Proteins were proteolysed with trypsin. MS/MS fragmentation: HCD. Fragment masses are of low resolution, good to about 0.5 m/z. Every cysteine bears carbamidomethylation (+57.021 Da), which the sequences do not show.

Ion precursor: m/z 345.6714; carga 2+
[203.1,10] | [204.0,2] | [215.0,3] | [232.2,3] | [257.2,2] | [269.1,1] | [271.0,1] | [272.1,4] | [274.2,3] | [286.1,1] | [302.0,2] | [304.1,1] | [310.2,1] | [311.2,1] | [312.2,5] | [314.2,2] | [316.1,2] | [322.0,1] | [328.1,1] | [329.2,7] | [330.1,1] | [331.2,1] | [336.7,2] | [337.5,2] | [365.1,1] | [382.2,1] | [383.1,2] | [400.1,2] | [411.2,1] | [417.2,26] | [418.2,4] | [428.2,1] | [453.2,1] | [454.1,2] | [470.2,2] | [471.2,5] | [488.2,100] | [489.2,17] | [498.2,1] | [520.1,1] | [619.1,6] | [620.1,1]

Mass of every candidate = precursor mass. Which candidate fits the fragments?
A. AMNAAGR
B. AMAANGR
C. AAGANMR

B - AMAANGR. Counting the matched b and y ions gives 5 for A, 7 for B and 4 for C.

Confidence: 99%
Fragment matches: 203.1 (b2+), 215.0 (y2-NH3+), 232.2 (y2+), 274.2 (b3+), 329.2 (y3-NH3+), 417.2 (y4+), 418.2 (y4+ M+1), 471.2 (y5-NH3+), 488.2 (y5+), 489.2 (y5+ M+1), 619.1 (y6+), 620.1 (y6+ M+1)